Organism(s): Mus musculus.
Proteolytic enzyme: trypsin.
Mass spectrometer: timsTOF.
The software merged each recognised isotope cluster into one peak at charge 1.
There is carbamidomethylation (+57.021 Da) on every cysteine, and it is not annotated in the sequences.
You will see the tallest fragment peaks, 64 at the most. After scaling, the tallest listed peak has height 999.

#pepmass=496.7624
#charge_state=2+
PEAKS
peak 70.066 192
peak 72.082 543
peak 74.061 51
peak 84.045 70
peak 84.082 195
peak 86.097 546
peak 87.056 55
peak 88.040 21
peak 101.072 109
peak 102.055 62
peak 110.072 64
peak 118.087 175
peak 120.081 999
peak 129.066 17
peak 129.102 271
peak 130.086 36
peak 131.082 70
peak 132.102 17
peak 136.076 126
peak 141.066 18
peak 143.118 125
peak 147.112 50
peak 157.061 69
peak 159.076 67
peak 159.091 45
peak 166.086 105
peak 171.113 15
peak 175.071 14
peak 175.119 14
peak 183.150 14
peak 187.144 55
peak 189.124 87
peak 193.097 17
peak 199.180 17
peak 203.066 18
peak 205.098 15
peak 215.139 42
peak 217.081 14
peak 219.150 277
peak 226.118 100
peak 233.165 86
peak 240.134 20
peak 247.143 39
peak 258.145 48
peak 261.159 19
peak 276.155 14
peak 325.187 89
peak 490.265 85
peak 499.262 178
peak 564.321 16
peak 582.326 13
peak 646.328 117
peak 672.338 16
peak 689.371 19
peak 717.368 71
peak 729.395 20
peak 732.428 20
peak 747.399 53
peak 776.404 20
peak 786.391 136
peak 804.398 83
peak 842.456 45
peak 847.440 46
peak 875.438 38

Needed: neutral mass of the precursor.
991.510 Da, where the mass equals 2 times (m/z − 1.00728).

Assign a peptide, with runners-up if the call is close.
RLNDFASAV, probability 0.98

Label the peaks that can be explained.
  72.082 V immonium
  86.097 L/I immonium
  87.056 N immonium
  88.040 D immonium
  118.087 y1
  120.081 F immonium
  131.082 int AS-CO
  141.066 int AS-H2O
  159.076 int AS
  171.113 y2-H2O
  189.124 y2
  258.145 y3-H2O
  276.155 y3
  499.262 b4
  646.328 b5
  689.371 a6
  717.368 b6
  776.404 a7
  786.391 b7-H2O
  804.398 b7
  847.440 a8
  875.438 b8

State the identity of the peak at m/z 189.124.
The peak at m/z 189.124 belongs to y2, i.e. the last 2 residues (AV), charge 1+.